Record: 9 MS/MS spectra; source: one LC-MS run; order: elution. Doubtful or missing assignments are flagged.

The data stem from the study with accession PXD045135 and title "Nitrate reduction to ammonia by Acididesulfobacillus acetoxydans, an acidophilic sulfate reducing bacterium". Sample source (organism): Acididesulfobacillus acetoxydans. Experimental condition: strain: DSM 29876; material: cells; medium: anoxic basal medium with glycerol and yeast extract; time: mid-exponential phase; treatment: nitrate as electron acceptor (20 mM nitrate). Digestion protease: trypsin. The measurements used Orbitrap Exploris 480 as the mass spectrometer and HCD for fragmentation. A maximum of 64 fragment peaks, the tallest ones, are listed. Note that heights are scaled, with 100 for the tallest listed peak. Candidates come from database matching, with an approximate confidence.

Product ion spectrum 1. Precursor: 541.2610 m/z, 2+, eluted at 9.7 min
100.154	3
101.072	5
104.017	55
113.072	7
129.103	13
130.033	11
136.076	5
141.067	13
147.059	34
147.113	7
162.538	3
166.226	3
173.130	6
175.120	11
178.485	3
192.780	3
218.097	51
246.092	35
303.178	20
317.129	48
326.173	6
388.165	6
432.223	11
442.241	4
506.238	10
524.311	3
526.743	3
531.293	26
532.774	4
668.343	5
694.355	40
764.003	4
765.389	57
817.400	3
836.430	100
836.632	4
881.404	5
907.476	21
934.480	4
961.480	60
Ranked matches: none found

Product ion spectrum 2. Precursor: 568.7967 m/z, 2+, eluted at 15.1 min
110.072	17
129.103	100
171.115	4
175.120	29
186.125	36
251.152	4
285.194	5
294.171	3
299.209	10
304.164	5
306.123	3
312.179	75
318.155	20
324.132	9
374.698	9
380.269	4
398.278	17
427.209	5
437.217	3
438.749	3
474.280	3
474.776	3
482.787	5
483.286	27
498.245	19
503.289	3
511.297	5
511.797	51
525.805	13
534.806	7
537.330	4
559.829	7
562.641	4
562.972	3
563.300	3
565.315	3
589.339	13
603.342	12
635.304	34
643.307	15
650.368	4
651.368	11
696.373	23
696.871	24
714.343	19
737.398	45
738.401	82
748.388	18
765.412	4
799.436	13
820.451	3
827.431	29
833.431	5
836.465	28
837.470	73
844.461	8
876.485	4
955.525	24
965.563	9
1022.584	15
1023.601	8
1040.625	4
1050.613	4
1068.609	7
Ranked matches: no confident match

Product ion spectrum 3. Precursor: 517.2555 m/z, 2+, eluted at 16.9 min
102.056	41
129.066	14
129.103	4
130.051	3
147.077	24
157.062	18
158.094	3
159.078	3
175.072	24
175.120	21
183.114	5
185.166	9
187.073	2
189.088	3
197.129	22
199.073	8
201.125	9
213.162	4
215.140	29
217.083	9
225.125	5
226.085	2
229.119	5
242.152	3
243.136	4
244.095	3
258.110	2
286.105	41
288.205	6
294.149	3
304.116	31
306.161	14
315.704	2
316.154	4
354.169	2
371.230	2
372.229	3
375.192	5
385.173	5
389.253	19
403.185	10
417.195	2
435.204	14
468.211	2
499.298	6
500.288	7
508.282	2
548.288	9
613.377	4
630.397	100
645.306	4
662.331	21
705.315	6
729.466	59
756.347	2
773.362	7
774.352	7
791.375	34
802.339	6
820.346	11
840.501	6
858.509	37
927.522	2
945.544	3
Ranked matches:
* ELENIMER (45%)
* ELENLMER (45%)
Fragment ions (top candidate):
a1: 102.056
y6: 791.375
a2: 215.140
y1: 175.120
y5: 662.331
y3: 435.204
y4: 548.288
y6-H2O: 773.362
y6-NH3: 774.352
b2-H2O: 225.125
b2: 243.136
y5-NH3: 645.306
y1-NH3: 158.094
b4-H2O: 468.211
y3-H2O: 417.195
b3-H2O: 354.169
Apparently also in the isolation window: SSEVLQTLR (2+), giving b2 175.072, y2 288.205, b3 304.116, y3 389.253, b4 403.185, y5 630.397, y6 729.466, y7 858.509, y8 945.544

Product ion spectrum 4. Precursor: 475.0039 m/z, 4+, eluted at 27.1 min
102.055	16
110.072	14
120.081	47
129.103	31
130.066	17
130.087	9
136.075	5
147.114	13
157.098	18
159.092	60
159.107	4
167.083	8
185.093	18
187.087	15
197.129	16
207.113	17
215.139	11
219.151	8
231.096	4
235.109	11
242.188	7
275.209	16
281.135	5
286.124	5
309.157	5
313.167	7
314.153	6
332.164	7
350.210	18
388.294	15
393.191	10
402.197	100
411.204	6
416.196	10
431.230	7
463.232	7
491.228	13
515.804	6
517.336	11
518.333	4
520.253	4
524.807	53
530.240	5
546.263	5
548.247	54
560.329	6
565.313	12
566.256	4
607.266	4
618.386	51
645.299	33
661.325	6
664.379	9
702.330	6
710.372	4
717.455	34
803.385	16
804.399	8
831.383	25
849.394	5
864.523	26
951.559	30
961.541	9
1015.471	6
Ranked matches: unidentified

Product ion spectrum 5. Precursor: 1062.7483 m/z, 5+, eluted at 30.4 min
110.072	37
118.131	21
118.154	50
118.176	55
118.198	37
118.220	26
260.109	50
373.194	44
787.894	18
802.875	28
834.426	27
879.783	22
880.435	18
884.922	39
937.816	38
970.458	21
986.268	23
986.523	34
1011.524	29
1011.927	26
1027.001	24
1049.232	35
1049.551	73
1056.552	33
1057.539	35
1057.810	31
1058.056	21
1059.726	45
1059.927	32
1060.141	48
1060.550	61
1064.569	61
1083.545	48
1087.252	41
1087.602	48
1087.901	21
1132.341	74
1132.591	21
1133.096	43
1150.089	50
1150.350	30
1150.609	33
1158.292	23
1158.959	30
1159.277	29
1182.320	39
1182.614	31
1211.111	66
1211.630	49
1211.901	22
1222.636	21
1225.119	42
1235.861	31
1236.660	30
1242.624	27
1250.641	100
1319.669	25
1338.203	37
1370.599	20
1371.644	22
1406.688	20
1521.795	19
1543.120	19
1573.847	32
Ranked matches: not identified

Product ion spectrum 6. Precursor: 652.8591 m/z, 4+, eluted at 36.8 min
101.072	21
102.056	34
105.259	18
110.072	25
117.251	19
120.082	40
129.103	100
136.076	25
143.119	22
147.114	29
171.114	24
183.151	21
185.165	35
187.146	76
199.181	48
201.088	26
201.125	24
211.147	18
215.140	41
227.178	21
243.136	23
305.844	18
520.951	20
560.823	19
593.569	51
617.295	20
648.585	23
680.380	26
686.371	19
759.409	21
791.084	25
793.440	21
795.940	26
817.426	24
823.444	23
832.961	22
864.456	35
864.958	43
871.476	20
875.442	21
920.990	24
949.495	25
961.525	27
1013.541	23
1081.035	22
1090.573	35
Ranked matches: unidentified

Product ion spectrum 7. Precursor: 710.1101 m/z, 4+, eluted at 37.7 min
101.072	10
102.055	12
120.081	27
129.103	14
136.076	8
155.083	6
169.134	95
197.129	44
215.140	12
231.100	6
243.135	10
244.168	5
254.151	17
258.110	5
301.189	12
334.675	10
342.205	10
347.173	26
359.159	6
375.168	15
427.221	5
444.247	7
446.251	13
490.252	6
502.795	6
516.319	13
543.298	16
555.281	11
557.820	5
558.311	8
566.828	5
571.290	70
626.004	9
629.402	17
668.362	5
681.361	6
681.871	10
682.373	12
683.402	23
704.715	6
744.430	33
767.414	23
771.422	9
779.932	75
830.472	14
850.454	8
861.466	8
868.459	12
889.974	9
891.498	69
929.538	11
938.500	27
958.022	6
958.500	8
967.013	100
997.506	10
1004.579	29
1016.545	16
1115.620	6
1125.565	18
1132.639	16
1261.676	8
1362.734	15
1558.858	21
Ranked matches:
* IEESDMYLRPDPDTFVVFPWRPK (60%)
* other (40%)
Fragment ions:
imm F: 120.081
y5: 683.402
y6: 830.472
y1-H2O: 129.103
a2: 215.140
imm E: 102.055
y7: 929.538
b2: 243.135
y5(2+): 342.205
imm Y: 136.076
y2: 244.168

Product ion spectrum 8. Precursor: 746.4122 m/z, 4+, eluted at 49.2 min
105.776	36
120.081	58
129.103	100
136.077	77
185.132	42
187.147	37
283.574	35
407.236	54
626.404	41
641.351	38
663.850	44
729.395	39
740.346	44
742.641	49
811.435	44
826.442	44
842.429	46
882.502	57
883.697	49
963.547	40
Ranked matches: not identified

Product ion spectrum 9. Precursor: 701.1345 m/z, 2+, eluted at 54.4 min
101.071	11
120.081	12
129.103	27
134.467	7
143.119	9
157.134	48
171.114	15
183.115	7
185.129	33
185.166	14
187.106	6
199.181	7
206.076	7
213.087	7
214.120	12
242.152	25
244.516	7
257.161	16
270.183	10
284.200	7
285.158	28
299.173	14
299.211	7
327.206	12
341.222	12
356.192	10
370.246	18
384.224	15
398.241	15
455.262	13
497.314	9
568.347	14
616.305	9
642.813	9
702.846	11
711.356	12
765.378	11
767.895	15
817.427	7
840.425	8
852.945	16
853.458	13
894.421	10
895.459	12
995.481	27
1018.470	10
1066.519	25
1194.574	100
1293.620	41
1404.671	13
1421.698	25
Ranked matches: not identified
Seems to contain ions of: LAGGVAVIQVGAATETEMKEK (3+), giving b2 185.129, b3 242.152, b4 299.173, b5 398.241, b7 568.347, y6 765.378, y7 894.421, y11 1194.574, y13 1421.698